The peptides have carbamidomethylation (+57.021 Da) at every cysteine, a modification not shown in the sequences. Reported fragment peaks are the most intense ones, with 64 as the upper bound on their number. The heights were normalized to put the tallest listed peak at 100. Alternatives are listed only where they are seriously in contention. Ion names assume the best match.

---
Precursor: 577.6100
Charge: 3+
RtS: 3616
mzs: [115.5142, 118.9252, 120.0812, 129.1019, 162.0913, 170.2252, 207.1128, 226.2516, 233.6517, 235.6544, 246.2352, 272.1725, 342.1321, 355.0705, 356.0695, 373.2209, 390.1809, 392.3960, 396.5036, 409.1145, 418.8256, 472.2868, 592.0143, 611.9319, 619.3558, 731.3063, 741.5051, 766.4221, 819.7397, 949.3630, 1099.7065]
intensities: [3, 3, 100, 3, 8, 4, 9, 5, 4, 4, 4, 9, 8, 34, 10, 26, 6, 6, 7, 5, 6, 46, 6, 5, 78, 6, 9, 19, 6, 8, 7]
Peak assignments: 120.0812 [Imm-F] | 207.1128 [a2+] | 272.1725 [y2+] | 342.1321 [int PDE] | 373.2209 [y3+] | 472.2868 [y4+] | 619.3558 [y5+] | 766.4221 [y6+]
Proposed peptide: FSPDEFNQFFVTPR, good, 90%
PTMs: none
Formula: C82H111N19O23
Bonds covered: 5 of 13

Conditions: Sample: Homo sapiens. Note that fragmentation was by HCD.